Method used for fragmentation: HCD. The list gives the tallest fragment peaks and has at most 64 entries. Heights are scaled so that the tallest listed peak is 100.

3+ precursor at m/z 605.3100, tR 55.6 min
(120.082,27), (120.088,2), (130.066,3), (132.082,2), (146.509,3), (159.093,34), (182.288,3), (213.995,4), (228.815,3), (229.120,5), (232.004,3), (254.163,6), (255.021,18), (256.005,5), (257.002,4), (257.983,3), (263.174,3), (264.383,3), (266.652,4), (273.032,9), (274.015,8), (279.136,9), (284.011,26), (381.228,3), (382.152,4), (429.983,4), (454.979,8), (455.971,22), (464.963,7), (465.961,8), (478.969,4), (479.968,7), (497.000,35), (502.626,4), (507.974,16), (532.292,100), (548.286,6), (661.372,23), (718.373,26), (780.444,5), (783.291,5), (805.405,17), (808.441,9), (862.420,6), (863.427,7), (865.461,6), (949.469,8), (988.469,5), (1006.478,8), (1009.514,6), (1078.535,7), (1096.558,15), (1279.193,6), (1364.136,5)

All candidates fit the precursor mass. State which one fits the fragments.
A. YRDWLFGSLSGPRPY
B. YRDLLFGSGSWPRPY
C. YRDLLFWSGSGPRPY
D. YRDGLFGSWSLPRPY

The answer is B, YRDLLFGSGSWPRPY.

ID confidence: 0.99
Peak identities: imm. F at 120.082, imm. W at 159.093, int(DL) at 229.120, int(PR) at 254.163, y4++ at 266.652, y2+ at 279.136, y4+ at 532.292, b4+ at 548.286, b5+ at 661.372, y5+ at 718.373, a6+ at 780.444, y6+ at 805.405, b6+ at 808.441, y7+ at 862.420, b7+ at 865.461, y8+ at 949.469, y9-H2O+ at 988.469, y9+ at 1006.478, b9+ at 1009.514, b10-H2O+ at 1078.535, b10+ at 1096.558